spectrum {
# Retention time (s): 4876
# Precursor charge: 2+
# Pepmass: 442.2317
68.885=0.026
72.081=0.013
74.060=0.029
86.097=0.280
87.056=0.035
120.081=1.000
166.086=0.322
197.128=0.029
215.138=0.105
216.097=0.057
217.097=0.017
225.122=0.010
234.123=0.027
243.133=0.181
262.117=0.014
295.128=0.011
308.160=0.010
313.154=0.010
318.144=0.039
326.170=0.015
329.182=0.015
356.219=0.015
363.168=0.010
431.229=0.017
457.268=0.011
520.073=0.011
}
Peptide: LELTNFF (98%)
Modifications: none
Monoisotopic mass: 882.4487 Da
Mass error: +0.1 ppm
Explained intensity: 92%
Bond coverage: 5 of 6
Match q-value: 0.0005
Protein: NADH dehydrogenase subunit 11 (nad11-b, F1DGQ3)
Protein positions: 527-533
Taxon: Phaeodactylum tricornutum
Measured neutral mass: 882.449 Da
Residues whose order the peaks leave open: L1-E2
Annotated peaks:
166.09 y1
313.15 y2
243.13 b2
356.22 b3
457.27 b4
225.12 b2-H2O
215.14 a2
216.10 internal TN
234.12 internal NF-CO
262.12 internal NF
329.18 internal LTN
363.17 internal TNF
74.06 imm(T)
86.10 imm(L/I)
87.06 imm(N)
120.08 imm(F)

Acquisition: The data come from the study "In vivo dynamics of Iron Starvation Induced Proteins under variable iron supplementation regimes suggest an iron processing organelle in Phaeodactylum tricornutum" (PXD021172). Derived from Phaeodactylum tricornutum. Recorded for this sample: material: cells. Enzyme used for proteolysis: trypsin. The mass spectrometer used for acquisition was Q Exactive Plus.